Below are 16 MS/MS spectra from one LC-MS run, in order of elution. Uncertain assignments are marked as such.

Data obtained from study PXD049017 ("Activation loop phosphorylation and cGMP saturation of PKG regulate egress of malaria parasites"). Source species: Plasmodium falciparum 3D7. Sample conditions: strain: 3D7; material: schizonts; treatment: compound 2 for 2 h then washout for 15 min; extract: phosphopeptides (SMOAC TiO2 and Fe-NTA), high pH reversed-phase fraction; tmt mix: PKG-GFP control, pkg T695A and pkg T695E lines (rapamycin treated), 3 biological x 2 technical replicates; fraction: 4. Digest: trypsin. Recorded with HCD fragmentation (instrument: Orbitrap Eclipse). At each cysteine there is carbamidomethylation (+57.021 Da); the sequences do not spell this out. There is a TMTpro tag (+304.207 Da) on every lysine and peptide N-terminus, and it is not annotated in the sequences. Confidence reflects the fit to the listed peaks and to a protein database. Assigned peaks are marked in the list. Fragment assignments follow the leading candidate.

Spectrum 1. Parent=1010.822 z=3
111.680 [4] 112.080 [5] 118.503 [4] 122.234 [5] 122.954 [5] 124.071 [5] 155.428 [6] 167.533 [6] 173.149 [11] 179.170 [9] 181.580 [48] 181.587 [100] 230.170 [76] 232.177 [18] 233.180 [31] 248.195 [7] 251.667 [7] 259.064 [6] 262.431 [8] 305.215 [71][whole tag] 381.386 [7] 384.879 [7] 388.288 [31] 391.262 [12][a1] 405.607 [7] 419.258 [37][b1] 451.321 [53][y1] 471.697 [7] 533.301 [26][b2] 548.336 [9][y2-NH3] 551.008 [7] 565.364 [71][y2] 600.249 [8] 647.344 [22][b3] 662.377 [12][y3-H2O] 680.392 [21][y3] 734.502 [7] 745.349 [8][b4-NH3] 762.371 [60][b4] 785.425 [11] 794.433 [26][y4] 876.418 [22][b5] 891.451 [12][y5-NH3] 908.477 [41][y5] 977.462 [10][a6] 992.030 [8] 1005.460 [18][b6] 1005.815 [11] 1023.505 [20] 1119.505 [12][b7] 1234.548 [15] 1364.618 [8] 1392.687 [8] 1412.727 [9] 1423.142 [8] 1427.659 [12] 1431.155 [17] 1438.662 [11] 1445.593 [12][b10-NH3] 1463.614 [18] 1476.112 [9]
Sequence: NNNDNENNNDNKNNNDNK (confidence 90%)
Modifications: only the fixed ones; Calculated mass: 3029.4605 Da; Bond coverage: 12 of 17

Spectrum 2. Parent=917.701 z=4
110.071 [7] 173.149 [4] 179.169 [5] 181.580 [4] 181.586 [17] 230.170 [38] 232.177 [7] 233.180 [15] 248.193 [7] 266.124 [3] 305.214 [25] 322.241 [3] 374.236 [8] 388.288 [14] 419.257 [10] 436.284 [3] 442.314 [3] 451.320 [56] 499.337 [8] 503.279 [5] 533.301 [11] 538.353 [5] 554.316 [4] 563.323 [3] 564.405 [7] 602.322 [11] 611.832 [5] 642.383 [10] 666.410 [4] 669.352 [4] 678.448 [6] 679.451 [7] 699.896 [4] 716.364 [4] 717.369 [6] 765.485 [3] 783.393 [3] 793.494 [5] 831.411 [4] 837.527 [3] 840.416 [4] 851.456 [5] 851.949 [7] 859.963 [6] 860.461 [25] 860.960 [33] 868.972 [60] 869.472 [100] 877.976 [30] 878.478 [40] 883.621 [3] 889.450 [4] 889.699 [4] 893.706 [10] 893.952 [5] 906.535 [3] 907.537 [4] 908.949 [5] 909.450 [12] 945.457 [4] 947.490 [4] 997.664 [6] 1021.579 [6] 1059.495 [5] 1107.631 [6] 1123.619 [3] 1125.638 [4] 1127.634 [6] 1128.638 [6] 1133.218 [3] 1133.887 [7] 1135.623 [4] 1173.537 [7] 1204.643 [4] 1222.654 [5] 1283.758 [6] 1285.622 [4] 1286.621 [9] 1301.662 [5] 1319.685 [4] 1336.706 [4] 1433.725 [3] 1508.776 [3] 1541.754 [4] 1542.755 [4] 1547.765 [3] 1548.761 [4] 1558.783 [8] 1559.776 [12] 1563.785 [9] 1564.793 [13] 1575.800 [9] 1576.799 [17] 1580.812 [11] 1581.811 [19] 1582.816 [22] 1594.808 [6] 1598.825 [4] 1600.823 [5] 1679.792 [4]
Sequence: unknown

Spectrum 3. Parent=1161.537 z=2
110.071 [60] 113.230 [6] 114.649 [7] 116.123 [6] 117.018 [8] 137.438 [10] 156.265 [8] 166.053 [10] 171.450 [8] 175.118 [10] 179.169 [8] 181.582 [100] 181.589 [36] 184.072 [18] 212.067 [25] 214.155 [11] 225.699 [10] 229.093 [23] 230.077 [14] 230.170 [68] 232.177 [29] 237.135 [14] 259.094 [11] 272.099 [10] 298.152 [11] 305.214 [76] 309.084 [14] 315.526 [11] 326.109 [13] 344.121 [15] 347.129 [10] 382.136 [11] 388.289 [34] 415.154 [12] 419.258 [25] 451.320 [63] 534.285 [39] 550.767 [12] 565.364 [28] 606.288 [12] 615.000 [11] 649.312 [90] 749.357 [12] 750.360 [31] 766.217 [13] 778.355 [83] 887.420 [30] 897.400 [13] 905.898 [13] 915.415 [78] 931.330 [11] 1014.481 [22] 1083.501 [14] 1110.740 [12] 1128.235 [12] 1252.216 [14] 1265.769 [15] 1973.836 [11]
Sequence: unknown

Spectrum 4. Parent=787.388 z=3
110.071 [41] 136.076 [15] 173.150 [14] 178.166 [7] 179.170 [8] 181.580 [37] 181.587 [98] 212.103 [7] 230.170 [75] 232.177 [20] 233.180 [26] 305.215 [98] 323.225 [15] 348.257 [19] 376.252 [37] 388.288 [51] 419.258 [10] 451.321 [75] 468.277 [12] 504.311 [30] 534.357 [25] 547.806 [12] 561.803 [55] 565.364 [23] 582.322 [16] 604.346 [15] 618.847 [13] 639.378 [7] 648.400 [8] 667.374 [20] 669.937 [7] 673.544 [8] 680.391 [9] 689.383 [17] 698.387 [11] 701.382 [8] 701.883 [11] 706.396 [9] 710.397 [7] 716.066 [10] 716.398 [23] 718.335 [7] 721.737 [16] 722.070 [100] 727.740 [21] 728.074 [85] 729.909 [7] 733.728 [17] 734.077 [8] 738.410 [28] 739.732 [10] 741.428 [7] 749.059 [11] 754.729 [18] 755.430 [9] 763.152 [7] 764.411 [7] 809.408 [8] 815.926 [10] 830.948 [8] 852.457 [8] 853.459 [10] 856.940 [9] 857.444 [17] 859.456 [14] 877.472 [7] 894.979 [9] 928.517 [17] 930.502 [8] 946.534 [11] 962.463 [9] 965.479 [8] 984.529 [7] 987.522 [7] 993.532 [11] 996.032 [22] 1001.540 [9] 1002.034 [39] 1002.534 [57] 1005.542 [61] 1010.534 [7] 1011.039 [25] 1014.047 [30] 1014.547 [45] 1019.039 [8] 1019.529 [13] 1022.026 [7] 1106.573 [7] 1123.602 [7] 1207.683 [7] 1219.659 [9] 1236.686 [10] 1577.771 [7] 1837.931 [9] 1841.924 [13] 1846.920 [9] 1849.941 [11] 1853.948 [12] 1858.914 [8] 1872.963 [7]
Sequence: unidentified

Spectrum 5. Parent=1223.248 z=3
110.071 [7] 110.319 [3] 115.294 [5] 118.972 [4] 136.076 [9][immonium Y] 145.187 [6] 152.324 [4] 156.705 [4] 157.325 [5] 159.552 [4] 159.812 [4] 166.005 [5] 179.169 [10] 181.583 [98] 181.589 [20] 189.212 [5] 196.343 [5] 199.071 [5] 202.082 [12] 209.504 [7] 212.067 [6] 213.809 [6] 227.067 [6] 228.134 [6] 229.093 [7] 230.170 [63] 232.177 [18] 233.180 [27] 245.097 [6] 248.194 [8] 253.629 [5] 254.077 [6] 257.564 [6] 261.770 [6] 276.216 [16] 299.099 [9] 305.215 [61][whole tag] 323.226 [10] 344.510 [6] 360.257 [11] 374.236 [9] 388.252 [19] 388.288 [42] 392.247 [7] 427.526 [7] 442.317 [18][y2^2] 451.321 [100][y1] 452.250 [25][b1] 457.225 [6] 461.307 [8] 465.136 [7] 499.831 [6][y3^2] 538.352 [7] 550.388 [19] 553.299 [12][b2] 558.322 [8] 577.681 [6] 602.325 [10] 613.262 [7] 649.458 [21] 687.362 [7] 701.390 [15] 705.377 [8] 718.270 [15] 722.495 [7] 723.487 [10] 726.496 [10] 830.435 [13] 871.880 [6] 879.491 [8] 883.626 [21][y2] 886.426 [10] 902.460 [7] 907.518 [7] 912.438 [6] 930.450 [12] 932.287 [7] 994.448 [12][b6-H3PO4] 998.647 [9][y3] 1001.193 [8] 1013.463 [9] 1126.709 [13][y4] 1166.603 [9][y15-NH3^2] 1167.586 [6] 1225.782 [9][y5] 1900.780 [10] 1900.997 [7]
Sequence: M(ox)TS(ph)EENINYNSNNSNENSVQDKK (confidence 85%); another sequence or form (confidence 15%)
Modifications: oxidation on M1 and phosphorylation on S3; Calculated mass: 3666.7291 Da; Bond coverage: 7 of 22

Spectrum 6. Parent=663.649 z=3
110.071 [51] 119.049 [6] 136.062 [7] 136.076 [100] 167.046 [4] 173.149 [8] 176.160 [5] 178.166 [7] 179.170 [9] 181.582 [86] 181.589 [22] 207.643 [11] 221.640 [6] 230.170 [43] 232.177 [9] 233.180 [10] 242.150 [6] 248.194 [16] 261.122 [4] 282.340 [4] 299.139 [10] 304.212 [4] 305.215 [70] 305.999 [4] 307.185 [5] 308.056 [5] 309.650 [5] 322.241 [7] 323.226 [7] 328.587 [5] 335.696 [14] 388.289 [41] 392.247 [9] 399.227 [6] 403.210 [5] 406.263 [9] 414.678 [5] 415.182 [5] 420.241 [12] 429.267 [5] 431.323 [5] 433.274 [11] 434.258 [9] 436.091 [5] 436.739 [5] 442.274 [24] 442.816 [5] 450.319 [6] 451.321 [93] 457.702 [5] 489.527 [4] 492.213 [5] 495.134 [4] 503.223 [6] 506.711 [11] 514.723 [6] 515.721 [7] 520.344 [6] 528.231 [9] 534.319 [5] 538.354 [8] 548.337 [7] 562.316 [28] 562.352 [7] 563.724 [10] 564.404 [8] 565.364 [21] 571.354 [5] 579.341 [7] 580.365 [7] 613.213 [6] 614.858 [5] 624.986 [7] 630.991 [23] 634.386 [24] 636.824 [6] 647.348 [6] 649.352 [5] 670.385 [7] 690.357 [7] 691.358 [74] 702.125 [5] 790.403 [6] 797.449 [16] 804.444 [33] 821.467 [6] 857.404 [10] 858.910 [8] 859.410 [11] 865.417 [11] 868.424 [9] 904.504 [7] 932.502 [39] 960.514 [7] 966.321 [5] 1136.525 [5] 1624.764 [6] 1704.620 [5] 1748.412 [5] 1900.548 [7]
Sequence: not identified

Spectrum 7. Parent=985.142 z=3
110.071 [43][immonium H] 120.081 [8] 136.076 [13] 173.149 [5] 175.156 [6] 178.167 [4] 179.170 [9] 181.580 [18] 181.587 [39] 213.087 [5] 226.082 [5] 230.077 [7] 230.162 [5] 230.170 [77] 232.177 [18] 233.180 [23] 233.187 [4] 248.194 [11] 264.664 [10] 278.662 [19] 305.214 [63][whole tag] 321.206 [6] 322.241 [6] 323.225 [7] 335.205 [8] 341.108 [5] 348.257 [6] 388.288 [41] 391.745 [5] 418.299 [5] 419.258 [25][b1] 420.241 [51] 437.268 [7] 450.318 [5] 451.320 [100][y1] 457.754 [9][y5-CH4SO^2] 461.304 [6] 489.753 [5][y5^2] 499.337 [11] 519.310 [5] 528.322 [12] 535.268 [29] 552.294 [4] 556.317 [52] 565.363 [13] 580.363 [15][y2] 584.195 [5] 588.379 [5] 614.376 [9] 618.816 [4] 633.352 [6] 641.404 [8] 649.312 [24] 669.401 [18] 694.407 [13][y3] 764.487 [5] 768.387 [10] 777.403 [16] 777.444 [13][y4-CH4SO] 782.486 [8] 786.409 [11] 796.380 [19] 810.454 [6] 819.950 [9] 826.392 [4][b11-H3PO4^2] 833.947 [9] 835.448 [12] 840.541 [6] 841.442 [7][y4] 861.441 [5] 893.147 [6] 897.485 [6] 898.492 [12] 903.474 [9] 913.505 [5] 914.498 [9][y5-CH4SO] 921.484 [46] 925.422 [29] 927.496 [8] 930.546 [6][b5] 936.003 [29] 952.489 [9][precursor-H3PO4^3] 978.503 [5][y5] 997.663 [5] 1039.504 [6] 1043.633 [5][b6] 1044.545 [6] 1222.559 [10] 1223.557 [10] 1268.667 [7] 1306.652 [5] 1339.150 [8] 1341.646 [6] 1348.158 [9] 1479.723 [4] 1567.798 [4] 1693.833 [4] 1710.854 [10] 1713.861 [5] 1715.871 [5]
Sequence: NRNLQLS(ph)S(ph)EENIIHM(ox)NEK (confidence 90%)
Modifications: phosphorylation on S7, phosphorylation on S8 and oxidation on M15; Calculated mass: 2952.4063 Da; Bond coverage: 8 of 17
Probably co-isolated: DDNFELS(ph)DENYNDNKK, charge 3, m/z 984.81; its peaks: 535.268 = b2; 649.312 = b3; 796.380 = b4; 925.422 = b5; 997.663 = y3

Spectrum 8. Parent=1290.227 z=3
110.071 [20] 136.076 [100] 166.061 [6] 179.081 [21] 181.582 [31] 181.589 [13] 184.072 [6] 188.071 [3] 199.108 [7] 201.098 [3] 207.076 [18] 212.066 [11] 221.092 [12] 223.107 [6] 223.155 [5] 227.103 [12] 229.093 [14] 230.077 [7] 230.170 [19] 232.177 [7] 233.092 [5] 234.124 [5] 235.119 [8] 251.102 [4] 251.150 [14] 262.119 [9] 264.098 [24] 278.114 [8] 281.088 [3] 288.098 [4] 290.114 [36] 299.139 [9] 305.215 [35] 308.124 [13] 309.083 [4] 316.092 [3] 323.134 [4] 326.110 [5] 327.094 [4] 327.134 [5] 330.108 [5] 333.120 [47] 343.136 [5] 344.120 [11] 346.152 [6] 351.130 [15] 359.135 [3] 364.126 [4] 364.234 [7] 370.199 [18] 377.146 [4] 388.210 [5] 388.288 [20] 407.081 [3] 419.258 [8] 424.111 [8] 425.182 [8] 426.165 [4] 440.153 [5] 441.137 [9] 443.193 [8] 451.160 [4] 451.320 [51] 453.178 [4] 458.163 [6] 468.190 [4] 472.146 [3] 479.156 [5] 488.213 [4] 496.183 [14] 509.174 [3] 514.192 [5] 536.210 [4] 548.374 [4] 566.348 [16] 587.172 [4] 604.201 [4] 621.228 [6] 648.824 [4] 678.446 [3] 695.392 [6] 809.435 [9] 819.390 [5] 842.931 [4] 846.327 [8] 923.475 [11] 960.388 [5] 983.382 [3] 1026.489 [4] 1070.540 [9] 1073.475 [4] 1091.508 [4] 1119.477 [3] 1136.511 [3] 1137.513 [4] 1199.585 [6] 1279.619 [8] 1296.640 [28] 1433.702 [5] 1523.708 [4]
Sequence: no reliable match

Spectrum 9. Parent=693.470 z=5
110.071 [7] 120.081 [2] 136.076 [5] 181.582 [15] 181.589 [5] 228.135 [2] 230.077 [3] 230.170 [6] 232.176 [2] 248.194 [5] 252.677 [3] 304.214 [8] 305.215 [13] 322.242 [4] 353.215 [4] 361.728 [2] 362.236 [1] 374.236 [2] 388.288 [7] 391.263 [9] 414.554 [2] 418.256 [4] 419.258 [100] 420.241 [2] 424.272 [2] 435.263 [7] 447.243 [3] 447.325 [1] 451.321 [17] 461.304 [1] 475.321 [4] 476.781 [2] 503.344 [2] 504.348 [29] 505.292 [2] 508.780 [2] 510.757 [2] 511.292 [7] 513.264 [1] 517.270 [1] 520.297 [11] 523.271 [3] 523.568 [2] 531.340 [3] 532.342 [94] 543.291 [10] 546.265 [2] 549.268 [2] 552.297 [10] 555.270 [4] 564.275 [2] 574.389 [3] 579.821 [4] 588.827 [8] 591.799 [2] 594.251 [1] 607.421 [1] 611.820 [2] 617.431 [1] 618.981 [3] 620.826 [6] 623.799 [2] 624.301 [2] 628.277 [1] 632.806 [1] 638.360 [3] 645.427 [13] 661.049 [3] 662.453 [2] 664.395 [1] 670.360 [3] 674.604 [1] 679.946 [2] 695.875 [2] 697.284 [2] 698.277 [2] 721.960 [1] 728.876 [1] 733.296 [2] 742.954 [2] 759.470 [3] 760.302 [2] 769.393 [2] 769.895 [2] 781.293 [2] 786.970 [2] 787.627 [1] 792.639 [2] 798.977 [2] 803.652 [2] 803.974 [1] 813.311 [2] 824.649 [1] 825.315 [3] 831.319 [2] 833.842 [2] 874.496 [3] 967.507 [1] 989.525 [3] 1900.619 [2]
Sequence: not identified

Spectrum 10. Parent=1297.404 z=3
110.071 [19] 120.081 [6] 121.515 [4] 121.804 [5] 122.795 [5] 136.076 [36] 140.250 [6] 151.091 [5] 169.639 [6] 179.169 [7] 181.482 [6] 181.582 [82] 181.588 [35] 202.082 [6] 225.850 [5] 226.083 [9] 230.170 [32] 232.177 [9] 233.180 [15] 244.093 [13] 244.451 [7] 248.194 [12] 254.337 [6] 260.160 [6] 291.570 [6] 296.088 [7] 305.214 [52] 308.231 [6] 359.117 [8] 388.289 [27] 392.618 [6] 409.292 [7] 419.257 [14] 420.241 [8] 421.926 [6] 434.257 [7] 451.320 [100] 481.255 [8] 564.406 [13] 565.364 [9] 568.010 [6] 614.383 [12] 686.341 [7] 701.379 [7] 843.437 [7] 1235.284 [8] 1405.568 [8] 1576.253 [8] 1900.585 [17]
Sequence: no peptide assigned

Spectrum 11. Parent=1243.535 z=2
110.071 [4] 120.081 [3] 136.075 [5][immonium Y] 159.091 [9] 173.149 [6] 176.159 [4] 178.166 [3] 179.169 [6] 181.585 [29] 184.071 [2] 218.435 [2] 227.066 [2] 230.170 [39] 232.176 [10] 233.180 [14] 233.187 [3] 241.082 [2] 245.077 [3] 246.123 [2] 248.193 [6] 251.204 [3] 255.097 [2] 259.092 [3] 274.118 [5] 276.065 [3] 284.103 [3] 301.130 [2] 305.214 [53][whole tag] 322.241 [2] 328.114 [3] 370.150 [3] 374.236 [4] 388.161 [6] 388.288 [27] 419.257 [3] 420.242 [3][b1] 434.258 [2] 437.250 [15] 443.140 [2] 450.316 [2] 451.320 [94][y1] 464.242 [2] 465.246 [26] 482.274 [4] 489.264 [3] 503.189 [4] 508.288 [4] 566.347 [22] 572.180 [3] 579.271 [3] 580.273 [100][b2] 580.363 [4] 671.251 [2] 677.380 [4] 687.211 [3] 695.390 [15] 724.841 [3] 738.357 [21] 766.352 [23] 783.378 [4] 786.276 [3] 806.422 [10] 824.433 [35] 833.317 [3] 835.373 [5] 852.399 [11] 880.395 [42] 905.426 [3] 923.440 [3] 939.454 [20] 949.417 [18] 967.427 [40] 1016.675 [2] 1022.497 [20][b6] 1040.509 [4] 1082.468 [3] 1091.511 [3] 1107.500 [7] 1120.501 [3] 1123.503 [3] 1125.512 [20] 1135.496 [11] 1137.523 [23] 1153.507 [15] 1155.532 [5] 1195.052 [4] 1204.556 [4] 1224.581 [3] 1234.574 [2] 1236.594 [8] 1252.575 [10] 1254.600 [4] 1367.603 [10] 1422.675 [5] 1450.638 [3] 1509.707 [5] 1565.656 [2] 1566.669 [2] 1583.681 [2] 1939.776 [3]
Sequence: DCINNTNVT(ph)YCES(ph)K (confidence 30%); DCINNTNVTY(ph)CES(ph)K (confidence 10%); another sequence or form (confidence 60%)
Same sequence; the site is what is uncertain.

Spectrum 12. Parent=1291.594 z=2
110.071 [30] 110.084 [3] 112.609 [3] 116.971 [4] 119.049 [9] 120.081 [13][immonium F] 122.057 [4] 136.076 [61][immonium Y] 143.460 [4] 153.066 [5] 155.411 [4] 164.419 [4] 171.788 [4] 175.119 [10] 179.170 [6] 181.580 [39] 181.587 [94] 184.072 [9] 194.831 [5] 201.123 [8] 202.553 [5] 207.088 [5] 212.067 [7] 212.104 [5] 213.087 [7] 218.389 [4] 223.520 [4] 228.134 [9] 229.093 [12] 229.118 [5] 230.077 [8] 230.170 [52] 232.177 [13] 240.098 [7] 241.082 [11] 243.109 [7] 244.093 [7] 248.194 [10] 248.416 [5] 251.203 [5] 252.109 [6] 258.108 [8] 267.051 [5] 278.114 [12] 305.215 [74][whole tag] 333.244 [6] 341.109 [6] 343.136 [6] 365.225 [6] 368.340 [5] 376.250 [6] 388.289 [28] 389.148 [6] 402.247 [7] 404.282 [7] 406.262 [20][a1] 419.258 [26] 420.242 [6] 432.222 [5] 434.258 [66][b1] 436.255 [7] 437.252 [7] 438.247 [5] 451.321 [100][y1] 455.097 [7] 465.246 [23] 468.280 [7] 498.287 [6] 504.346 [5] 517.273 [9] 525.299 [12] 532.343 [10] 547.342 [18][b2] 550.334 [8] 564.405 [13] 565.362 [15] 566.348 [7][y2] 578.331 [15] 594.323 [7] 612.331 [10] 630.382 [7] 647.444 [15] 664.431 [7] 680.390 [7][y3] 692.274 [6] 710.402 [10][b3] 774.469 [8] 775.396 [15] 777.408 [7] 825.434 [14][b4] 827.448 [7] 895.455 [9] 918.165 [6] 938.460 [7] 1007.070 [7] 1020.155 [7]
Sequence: EIYDS(ph)IQEDDYFNDK (confidence 80%); EIYDSIQEDDY(ph)FNDK (confidence 5%); another sequence or form (confidence 15%)
Same sequence; the site is what is uncertain.

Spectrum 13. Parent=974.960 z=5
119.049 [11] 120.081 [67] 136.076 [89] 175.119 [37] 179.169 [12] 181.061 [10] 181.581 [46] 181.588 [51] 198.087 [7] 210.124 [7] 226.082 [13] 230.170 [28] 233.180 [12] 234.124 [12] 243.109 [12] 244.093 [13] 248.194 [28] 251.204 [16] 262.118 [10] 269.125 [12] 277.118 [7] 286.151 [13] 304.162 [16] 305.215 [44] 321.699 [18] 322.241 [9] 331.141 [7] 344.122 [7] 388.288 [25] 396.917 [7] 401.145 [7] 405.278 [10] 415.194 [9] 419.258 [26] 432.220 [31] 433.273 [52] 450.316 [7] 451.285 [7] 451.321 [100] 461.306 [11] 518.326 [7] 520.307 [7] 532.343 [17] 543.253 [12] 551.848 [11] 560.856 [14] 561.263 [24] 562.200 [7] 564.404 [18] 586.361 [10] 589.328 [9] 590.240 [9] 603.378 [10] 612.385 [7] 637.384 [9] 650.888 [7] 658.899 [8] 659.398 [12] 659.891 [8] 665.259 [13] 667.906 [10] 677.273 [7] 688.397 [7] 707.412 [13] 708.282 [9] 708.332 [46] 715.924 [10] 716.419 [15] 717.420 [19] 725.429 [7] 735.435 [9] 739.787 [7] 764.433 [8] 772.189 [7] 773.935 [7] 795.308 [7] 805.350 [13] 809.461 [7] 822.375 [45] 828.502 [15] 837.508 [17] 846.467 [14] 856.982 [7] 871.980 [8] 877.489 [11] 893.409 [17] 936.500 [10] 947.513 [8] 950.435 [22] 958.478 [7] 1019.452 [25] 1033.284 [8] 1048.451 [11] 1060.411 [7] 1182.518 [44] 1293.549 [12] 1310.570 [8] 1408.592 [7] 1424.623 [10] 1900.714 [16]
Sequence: no reliable match

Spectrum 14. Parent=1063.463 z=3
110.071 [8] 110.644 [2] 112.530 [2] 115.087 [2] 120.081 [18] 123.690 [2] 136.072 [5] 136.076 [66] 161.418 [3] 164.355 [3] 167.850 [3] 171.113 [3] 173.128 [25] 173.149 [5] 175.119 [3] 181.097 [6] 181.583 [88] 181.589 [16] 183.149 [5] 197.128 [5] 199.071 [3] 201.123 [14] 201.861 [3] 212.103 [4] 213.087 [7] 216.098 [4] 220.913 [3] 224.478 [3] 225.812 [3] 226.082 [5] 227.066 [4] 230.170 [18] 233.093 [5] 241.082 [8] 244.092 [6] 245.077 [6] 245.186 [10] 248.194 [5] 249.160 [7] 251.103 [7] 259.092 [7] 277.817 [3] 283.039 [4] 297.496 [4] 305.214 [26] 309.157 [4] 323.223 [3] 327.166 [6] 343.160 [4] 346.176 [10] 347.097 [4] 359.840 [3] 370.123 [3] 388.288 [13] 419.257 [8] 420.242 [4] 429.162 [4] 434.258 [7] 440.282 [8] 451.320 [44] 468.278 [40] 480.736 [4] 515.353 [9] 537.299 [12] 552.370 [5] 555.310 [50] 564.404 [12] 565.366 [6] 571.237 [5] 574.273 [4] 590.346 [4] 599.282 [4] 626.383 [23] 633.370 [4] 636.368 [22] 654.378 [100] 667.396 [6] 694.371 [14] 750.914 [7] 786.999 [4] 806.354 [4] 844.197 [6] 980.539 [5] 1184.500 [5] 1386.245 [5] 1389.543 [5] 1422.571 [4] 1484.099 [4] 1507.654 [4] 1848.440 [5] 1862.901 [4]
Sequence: not identified

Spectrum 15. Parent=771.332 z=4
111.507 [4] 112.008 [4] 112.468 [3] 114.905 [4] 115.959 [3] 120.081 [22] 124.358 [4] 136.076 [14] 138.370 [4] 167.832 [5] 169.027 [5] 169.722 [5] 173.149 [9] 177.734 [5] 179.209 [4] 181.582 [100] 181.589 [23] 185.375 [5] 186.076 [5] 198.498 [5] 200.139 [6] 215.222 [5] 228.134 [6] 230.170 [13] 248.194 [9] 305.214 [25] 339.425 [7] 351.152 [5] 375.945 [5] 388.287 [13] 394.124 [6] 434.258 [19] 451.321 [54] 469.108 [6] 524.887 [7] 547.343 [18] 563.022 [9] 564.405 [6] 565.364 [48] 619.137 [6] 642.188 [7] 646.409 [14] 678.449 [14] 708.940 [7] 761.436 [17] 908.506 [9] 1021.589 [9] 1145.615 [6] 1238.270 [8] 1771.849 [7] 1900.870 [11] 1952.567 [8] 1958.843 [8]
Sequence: no confident match

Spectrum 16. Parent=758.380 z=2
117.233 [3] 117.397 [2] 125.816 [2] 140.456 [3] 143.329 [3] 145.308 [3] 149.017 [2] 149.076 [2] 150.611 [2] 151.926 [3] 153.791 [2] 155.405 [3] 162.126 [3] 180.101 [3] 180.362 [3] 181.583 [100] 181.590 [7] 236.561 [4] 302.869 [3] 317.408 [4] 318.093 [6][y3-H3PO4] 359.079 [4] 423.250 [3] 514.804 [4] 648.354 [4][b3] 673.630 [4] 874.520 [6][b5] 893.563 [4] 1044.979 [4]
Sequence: LDDLLLIDS(ph)D (confidence 65%); another sequence or form (confidence 35%)